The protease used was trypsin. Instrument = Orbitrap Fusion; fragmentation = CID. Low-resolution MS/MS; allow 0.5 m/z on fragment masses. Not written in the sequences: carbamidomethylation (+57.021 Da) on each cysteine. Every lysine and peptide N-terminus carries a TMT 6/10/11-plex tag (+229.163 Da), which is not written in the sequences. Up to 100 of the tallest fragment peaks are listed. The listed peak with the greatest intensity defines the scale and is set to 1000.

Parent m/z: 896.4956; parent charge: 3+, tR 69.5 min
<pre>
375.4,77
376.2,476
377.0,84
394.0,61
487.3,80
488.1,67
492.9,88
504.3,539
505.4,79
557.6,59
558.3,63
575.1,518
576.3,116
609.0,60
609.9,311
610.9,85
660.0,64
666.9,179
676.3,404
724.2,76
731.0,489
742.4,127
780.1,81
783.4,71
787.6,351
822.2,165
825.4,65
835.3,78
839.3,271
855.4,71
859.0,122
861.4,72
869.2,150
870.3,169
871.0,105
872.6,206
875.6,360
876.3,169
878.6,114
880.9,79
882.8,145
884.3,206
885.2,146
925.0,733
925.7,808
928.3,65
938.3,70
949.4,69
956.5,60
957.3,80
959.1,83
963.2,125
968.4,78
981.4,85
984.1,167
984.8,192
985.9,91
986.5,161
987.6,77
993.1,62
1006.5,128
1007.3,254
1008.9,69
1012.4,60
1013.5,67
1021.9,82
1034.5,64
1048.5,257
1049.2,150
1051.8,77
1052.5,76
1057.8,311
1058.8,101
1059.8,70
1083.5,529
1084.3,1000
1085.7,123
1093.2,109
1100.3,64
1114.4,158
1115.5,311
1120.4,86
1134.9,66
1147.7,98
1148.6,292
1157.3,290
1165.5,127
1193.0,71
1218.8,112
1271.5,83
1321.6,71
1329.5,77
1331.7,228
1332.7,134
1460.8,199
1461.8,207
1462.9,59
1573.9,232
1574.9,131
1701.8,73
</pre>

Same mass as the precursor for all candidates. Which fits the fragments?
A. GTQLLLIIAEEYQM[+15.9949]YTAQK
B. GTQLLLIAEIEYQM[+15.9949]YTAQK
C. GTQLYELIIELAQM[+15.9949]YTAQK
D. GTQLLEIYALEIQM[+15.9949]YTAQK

Final answer: D, GTQLLEIYALEIQM[+15.9949]YTAQK. Matched b and y ions: 13 for A, 14 for B, 13 for C and 17 for D.

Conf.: 99%
Fragment ions:
- y1, 376.2
- y1 M+1, 377.0
- y2-NH3, 487.3
- b7++, 492.9
- y2, 504.3
- y2 M+1, 505.4
- y3, 575.1
- y3 M+1, 576.3
- b9++, 609.9
- b10++, 666.9
- y4, 676.3
- b11++, 731.0
- b5, 742.4
- b12++, 787.6
- y5, 839.3
- b14++, 925.0
- a7, 956.5
- y6-H2O, 968.4
- y6, 986.5
- y6 M+1, 987.6
- b15++, 1006.5
- b17-H2O++, 1083.5
- y7, 1114.4
- b8 or b18-H2O++, 1147.7
- b10, 1331.7
- b10 M+1, 1332.7
- b11, 1460.8
- b11 M+1, 1461.8
- b12, 1573.9
- b12 M+1, 1574.9
- b13, 1701.8